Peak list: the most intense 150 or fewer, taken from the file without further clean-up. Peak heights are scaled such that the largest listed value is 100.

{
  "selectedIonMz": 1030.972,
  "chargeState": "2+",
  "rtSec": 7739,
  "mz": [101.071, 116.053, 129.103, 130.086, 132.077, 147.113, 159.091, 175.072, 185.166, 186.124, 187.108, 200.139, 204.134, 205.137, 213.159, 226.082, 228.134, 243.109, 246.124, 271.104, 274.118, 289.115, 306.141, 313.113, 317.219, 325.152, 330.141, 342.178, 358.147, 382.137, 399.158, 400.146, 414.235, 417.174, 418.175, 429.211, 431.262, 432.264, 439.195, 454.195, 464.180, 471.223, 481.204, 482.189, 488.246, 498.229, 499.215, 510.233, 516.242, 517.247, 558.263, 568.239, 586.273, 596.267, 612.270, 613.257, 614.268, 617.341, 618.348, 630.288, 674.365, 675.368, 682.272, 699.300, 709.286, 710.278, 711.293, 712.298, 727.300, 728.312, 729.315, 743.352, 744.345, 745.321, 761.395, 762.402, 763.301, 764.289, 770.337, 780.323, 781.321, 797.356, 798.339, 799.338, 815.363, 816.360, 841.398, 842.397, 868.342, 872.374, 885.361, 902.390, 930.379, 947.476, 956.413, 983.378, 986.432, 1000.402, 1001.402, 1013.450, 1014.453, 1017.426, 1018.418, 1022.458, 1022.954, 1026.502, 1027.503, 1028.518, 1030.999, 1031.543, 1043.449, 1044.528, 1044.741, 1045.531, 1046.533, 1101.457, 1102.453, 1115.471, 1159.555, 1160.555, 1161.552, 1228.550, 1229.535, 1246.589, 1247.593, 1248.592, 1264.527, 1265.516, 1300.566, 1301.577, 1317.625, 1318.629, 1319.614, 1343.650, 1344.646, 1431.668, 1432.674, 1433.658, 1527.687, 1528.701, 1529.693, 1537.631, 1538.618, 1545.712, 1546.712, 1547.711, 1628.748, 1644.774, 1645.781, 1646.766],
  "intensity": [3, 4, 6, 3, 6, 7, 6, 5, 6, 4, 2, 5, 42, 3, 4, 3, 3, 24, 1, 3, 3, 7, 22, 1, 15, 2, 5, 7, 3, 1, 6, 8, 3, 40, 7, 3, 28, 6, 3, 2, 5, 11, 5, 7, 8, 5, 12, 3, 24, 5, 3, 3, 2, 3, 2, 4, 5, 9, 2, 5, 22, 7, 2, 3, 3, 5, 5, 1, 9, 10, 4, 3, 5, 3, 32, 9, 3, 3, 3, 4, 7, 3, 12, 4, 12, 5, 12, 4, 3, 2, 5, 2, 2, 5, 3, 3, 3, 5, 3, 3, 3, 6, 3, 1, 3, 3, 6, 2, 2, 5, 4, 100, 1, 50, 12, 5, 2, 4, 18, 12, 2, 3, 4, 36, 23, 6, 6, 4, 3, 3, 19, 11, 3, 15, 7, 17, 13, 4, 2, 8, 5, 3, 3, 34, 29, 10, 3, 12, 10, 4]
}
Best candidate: SSNQVNNASDPWSGWNIGK (confidence 99%)
PTMs: none
Calculated monoisotopic mass: 2059.9348 Da
Backbone bonds with an ion: 17 of 18
From protein: Sorting nexin (SNX9, A0A8V0XPM1)
Species: Gallus gallus
Neutral mass: 2059.929 Da
Order not fixed by the main ion series: none
Peaks accounted for: {"147.11": "y1", "204.13": "y2", "317.22": "y3", "431.26": "y4", "617.34": "y5", "674.37": "y6", "761.40": "y7", "947.48": "y8", "1044.53": "y9", "1159.56": "y10", "1246.59": "y11", "1317.63": "y12", "1431.67": "y13", "1545.71": "y14", "1644.77": "y15", "175.07": "b2", "289.12": "b3", "417.17": "b4", "516.24": "b5", "630.29": "b6", "815.36": "b8", "902.39": "b9", "1017.43": "b10", "1300.57": "b12", "129.10": "y1-H2O", "130.09": "y1-NH3", "186.12": "y2-H2O", "187.11": "y2-NH3", "414.24": "y4-NH3", "1027.50": "y9-NH3", "1527.69": "y14-H2O", "271.10": "b3-H2O", "400.15": "b4-NH3", "498.23": "b5-H2O", "499.22": "b5-NH3", "612.27": "b6-H2O", "613.26": "b6-NH3", "727.30": "b7-NH3", "797.36": "b8-H2O", "798.34": "b8-NH3", "1000.40": "b10-NH3", "488.25": "a5", "1022.46": "precursor-NH3(2+)", "200.14": "internal QV-CO", "228.13": "internal QV", "243.11": "internal NQ", "246.12": "internal WS-CO", "274.12": "internal WS", "330.14": "internal SNQ", "342.18": "internal NQV", "429.21": "internal SNQV", "728.31": "internal PWSGWN", "101.07": "imm Q", "159.09": "imm W", "205.14": "y2+i", "418.18": "b4+i", "432.26": "y4+i", "517.25": "b5+i", "618.35": "y5+i", "675.37": "y6+i", "729.32": "internal PWSGWN+i", "762.40": "y7+i", "799.34": "b8-NH3+i", "816.36": "b8+i", "1001.40": "b10-NH3+i", "1022.95": "precursor-NH3(2+)+i", "1045.53": "y9+i", "1046.53": "y9+2i", "1160.56": "y10+i", "1161.55": "y10+2i", "1247.59": "y11+i", "1248.59": "y11+2i", "1301.58": "b12+i", "1318.63": "y12+i", "1432.67": "y13+i", "1546.71": "y14+i", "1547.71": "y14+2i", "1645.78": "y15+i"}

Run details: Conditions of this sample: organism: Gallus gallus; fraction: high-pH fraction 7. Proteolysis was carried out with trypsin. Spectra from Q Exactive, fragmentation method HCD.